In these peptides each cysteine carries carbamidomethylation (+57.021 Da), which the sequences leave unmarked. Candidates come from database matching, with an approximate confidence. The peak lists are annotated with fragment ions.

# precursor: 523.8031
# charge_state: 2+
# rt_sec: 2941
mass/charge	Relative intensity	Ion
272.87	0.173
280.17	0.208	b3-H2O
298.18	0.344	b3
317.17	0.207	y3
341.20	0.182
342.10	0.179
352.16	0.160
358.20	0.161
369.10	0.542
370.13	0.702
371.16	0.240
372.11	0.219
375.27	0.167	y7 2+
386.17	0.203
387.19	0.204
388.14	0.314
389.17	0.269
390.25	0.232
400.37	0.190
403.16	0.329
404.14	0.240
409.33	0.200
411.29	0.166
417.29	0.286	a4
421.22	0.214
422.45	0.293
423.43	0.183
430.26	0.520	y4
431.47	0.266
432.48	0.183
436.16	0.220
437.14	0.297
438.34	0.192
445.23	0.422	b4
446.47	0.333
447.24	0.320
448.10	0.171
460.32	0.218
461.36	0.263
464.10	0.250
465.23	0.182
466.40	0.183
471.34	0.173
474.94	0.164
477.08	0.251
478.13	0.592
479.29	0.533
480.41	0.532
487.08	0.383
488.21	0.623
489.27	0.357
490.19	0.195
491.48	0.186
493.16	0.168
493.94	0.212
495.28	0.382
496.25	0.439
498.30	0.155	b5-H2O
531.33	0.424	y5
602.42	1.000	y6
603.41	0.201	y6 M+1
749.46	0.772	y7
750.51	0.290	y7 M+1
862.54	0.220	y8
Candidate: SPLFATLAAR
How sure: 99%
Modified residues: none | Monoisotopic mass: 1045.5920 Da | Share of listed intensity explained: 27% | Bonds covered: 6 of 9 | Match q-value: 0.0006 | From protein: DUF7623 domain-containing protein (TCDM_08842, V5BG02) | Position in protein: 60-69 | Observed mass: 1045.592 Da | Stretches of unproven order: S1-P2, A8-R10

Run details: The biological source of the sample is Trypanosoma cruzi Dm28c. Recorded for this sample: strain: Dm28c; genotype: wild type. Protease for the digest: trypsin. The experiment used LTQ Orbitrap XL ETD as its mass spectrometer. Low-resolution MS/MS; allow 0.5 m/z on fragment masses.